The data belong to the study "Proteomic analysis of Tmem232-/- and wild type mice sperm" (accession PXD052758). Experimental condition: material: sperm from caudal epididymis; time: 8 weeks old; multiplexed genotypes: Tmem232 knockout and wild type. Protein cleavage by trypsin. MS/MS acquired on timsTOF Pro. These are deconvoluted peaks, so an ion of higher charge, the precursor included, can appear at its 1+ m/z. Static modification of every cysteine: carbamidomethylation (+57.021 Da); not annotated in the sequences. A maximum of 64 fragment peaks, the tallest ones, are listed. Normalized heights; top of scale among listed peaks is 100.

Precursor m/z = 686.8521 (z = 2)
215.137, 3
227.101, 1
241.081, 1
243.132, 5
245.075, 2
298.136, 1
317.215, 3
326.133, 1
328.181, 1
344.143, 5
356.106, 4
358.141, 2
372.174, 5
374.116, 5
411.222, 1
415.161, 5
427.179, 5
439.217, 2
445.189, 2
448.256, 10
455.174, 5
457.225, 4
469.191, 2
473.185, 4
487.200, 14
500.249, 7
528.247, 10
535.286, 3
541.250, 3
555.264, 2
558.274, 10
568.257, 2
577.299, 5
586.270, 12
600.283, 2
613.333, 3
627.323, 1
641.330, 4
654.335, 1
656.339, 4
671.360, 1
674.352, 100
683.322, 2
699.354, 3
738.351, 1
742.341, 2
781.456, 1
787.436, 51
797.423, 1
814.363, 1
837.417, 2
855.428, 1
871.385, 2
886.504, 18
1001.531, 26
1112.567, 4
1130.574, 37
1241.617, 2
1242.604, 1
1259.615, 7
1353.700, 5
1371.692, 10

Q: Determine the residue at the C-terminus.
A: K, lysine.

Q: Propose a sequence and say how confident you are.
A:
1) LEEDVLPEMGIK	99%

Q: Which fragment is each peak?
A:
674.352 y6
787.436 y7
1130.574 y10
1001.531 y9
886.504 y8
487.200 b4
586.270 b5
558.274 a5
528.247 int. PEMGI
448.256 y4
1259.615 y11
415.161 int. PEMG
243.132 b2
372.174 b3
577.299 y5
374.116 int. EED
344.143 int. EDV
457.225 int. EDVL
656.339 y6-H2O
473.185 int. EEDV
1112.567 y10-H2O
356.106 int. EED-H2O
215.137 a2
699.354 b6
317.215 y3
568.257 b5-H2O
358.141 int. PEM
469.191 b4-H2O
245.075 int. ED
326.133 int. EDV-H2O
671.360 a6
227.101 int. PE

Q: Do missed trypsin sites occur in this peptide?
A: No.

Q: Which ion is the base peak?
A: m/z 674.352 is y6: the last 6 residues (PEMGIK), charge 1+.

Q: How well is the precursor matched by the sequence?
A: Referenced to the computed m/z of 686.8551, the error is -4.3 ppm.